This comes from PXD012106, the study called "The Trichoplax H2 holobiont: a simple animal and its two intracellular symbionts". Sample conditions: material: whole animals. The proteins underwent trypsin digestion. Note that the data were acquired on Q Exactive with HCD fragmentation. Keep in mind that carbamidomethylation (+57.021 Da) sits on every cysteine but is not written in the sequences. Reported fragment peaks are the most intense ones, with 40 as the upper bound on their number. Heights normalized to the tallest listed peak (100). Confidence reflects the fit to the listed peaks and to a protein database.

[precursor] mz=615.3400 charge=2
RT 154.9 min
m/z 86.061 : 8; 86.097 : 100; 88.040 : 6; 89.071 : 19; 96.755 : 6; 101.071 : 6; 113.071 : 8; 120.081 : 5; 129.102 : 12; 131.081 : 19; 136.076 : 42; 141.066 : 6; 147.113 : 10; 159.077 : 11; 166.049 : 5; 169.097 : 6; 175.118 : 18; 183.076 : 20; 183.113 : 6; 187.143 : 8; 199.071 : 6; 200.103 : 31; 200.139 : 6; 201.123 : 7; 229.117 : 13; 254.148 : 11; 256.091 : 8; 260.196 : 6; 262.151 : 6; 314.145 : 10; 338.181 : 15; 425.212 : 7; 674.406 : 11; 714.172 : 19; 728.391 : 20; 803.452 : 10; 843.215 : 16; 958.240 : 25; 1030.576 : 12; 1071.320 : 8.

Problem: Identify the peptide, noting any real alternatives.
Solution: AQNLEATELLK (0.99)

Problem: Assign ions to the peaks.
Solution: Imm-L/I at 86.10; Imm-Q at 101.07; y1-H2O+ at 129.10; y1+ at 147.11; b2-NH3+ at 183.08; b2+ at 200.10; y2+ at 260.20; b3+ at 314.15; y6+ at 674.41; y7+ at 803.45; y9+ at 1030.58

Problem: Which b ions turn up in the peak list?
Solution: b2 and b3.

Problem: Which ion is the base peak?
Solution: m/z 86.097 is identified as Imm-L/I, representing the immonium ion of leucine or isoleucine.

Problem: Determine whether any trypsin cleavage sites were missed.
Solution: Missed sites: 0.

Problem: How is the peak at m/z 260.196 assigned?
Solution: mz=260.196; ion=y2+; description=the last 2 residues (LK), charge 1+